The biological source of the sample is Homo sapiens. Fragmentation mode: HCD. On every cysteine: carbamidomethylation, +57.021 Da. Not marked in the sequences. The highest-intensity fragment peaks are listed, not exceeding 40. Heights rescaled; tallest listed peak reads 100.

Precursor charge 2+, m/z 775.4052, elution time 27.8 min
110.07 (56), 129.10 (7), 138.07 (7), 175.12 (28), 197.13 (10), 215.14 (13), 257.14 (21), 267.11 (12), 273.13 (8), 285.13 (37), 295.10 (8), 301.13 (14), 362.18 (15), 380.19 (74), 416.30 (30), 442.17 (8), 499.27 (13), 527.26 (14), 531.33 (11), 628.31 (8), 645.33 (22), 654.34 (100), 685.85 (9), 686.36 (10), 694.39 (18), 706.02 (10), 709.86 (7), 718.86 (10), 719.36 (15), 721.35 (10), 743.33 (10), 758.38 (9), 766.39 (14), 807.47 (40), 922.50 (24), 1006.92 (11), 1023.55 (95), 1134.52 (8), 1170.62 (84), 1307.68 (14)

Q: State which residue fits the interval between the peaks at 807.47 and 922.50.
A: The gap comes to 115.03. The residue that fits is aspartate (D), residue mass 115.03.

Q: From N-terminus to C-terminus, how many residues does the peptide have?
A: A total of 12 residues.

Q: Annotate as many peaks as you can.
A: 175.12 [y1], 416.30 [y3], 531.33 [y4], 694.39 [y5], 807.47 [y6], 922.50 [y7], 1023.55 [y8], 1170.62 [y9], 1307.68 [y10], 654.34 [y10^2+], 718.86 [y11^2+], 380.19 [b3], 527.26 [b4], 628.31 [b5], 743.33 [b6], 1134.52 [b9], 645.33 [y10-H2O^2+], 709.86 [y11-H2O^2+], 362.18 [b3-H2O], 215.14 [a2], 499.27 [a4], 766.39 [prec-H2O^2+], 257.14 [int. HF-CO], 267.11 [int. EH], 285.13 [int. HF], 110.07 [Imm-H], 719.36 [y11^2+ isotope]

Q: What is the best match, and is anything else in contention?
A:
  LEHFTDLYDIKR: almost certain

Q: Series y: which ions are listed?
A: y1, y3, y4, y5, y6, y7, y8, y9, y10 and y11.

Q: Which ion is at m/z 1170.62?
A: m/z 1170.62 is labelled y9, which refers to the last 9 residues (FTDLYDIKR), charge 1+.